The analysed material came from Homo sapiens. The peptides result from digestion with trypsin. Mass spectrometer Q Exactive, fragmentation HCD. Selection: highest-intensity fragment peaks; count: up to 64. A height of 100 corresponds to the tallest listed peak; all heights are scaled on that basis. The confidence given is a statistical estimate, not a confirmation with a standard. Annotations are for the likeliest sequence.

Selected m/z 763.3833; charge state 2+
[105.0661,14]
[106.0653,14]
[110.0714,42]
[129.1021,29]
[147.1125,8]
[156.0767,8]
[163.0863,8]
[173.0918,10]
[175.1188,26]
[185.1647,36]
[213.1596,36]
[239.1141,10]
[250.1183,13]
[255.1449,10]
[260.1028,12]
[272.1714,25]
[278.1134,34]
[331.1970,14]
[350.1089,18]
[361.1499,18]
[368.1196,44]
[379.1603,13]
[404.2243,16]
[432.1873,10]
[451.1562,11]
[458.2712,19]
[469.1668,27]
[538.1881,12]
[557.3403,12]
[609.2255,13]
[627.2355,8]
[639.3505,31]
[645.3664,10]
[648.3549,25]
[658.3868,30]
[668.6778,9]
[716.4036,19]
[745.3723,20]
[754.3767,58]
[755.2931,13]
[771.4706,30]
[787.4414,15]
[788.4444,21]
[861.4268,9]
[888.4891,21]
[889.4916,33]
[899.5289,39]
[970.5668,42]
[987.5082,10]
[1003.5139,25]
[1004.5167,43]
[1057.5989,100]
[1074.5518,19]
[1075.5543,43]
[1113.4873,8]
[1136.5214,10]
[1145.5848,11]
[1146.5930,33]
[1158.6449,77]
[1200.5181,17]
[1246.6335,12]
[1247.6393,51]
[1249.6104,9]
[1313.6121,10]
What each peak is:
y10: 1057.5989
y11: 1158.6449
prec-18(2+): 754.3767
b3: 368.1196
immonium H: 110.0714
y9: 970.5668
y8: 899.5289
y12-18(2+): 639.3505
y7: 771.4706
y6: 658.3868
b4: 469.1668
y1: 175.1188
y12(2+): 648.3549
y2: 272.1714
y4: 458.2712
b3-18: 350.1089
b6-18: 609.2255
b7: 755.2931
b5-18: 538.1881
y5: 557.3403
b4-18: 451.1562
int. HT: 239.1141
y2-17: 255.1449
b6: 627.2355
Peptide call: DDHTSAQLTVSVPR (99%)
Modifications: none | Error: -0.8 ppm | Share of listed intensity explained: 49% | Backbone bonds with an ion: 11 of 13 | Organism: Homo sapiens | Precursor neutral mass: 1524.752 Da | Residues whose order the peaks leave open: S11-V12